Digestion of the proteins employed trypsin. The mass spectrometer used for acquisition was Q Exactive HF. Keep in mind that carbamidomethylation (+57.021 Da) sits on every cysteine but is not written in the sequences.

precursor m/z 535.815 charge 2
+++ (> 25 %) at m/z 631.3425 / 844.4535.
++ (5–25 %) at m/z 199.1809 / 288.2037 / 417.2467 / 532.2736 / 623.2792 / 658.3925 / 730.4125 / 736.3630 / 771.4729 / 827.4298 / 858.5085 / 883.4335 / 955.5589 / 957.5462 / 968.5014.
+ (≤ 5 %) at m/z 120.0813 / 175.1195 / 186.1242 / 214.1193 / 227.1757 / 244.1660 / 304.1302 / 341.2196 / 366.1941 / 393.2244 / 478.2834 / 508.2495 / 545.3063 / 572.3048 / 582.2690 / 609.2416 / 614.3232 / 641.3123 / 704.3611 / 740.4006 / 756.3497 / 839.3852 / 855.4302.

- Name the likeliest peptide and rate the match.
  LINVVDELR [0.99]

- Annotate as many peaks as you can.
  * 175.12 = y1
* 186.12 = int(NV-CO)
* 199.18 = a2
* 214.12 = int(NV)
* 227.18 = b2
* 288.20 = y2
* 341.22 = b3
* 417.25 = y3
* 532.27 = y4
* 631.34 = y5
* 730.41 = y6
* 827.43 = y7-NH3
* 844.45 = y7
* 957.55 = y8
Probable second peptide in the scan: IPSLLEIQR, 2+, precursor 534.83. Ions: y4 545.31, y5 658.39, y6 771.47, y7 858.51, y8 955.56